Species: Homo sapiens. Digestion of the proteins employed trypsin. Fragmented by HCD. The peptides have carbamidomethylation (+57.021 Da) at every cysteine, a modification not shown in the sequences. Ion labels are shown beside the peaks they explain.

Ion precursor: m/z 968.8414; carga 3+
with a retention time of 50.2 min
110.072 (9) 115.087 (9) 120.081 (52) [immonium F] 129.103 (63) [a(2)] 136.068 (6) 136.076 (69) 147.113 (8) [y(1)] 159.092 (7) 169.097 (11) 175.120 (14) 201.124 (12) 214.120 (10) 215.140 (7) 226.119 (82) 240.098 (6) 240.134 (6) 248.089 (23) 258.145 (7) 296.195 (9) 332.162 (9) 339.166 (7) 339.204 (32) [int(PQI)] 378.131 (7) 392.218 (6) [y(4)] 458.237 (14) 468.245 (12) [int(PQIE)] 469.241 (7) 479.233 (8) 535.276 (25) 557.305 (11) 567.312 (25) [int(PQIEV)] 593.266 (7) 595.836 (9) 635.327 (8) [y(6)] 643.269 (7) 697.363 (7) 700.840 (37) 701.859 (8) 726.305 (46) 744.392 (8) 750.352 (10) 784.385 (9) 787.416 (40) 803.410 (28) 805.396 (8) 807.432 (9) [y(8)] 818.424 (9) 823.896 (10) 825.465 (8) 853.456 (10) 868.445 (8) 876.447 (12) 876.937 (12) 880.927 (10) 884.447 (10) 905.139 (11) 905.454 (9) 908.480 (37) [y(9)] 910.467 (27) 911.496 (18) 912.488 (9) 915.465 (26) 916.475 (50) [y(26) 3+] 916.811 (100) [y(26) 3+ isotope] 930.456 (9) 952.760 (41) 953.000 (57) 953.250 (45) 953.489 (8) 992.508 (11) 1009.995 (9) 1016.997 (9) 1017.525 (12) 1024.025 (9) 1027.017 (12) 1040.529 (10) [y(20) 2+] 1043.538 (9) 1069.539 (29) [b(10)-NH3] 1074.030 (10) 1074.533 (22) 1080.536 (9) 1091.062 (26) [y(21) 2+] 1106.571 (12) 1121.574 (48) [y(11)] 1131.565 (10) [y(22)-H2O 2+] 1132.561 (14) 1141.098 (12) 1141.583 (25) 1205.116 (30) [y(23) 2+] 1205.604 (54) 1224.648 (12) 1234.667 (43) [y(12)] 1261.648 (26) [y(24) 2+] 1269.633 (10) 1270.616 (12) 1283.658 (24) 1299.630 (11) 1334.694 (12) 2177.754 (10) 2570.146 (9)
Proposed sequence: GVPQIEVTFDIDANGILNVTATDKSTGK with an M+1 precursor (high, 90%)
Modified residues: none; Calculated monoisotopic mass: 2902.4924 Da; Explained intensity: 33%